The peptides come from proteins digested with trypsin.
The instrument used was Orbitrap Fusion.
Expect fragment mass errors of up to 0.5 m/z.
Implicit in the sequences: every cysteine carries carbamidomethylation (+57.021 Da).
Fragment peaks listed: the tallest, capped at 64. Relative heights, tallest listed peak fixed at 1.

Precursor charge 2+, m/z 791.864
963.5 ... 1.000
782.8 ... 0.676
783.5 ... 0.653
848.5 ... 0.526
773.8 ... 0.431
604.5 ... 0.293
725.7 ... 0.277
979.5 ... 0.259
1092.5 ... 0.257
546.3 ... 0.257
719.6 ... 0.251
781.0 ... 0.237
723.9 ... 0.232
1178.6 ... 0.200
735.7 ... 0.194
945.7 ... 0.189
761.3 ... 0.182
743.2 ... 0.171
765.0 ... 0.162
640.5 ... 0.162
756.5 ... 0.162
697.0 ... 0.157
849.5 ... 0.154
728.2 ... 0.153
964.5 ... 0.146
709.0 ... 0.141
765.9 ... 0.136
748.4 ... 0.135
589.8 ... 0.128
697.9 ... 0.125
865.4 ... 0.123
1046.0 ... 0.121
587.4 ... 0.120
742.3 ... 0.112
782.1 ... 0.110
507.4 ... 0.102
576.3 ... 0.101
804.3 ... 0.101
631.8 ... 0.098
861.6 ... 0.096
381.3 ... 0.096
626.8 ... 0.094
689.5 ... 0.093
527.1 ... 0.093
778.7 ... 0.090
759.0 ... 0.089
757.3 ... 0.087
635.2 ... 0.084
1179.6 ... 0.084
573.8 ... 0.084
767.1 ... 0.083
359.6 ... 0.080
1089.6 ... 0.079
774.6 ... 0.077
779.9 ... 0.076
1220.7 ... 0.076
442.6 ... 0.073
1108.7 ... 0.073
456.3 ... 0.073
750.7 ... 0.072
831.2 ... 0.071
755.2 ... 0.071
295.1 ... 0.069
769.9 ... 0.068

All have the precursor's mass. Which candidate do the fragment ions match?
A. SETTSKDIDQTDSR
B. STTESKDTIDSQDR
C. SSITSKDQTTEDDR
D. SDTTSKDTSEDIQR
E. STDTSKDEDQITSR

E, namely STDTSKDEDQITSR. Matches (b and y ions) = 1 for A, 3 for B, 7 for C, 9 for D and 13 for E.

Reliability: 99%
Identified fragments:
  546.3 y9++
  587.4 y5-NH3
  604.5 y5
  640.5 y11++
  719.6 y6
  782.8 parent-H2O++
  848.5 y7
  849.5 y7 M+1
  963.5 y8
  964.5 y8 M+1
  979.5 b9
  1089.6 b10-H2O
  1178.6 y10
  1179.6 y10 M+1
  1220.7 b11